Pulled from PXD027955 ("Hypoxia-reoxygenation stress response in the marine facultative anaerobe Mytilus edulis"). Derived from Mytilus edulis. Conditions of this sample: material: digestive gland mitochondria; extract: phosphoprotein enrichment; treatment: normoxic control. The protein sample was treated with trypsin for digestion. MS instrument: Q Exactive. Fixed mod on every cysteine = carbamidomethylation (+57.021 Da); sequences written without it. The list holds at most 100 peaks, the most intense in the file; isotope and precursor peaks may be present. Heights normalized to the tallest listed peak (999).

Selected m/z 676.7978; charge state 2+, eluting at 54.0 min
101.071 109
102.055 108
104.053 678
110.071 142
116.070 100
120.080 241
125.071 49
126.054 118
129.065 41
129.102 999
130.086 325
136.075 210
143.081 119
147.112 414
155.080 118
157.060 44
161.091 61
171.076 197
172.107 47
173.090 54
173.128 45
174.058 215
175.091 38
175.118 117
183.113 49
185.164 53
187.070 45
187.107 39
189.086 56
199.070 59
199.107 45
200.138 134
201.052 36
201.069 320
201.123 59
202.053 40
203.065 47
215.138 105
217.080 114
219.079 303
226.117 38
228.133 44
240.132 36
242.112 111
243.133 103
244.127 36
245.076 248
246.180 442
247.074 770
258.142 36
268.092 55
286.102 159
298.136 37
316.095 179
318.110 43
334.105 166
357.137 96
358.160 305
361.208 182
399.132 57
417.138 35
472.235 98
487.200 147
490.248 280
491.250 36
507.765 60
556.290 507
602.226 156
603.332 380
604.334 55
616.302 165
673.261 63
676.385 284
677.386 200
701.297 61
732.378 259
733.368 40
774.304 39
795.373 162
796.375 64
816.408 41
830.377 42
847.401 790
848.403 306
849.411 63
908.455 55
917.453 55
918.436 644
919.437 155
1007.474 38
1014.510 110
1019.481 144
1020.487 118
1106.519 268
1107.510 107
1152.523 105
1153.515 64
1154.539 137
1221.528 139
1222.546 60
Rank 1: MDSTAN[+0.9840]EIEDVK [secure, 98%]
Calculated monoisotopic mass: 1351.5813 Da
Precursor error: -0.2 ppm
Bond coverage: 10 of 11
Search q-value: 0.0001
Protein: Protein disulfide-isomerase (MEDL_49254, A0A8S3TYR7)
Location: 421-432
Measured neutral mass: 1351.581 Da
Residues the ladder does not order: M1-D2
Peak identities:
  102.055 imm E
  104.053 imm M
  129.102 y1-H2O
  130.086 y1-NH3
  147.112 y1
  155.080 int TA-H2O
  161.091 int ST-CO
  171.076 int ST-H2O
  173.090 int TA
  187.070 int AN[+0.9840]
  189.086 int ST
  203.065 int DS
  215.138 int EI-CO
  217.080 int N[+0.9840]E-CO
  219.079 a2
  243.133 int EI
  245.076 int N[+0.9840]E
  246.180 y2
  247.074 b2
  316.095 b3-H2O
  334.105 b3
  358.160 int N[+0.9840]EI
  361.208 y3
  417.138 b4-H2O
  472.235 y4-H2O
  487.200 int N[+0.9840]EIE
  490.248 y4
  491.250 y4 isotope
  603.332 y5
  604.334 y5 isotope
  732.378 y6
  830.377 y7-NH3
  847.401 y7
  848.403 y7 isotope
  849.411 y7 2nd isotope
  918.436 y8
  919.437 y8 isotope
  1019.481 y9
  1020.487 y9 isotope
  1106.519 y10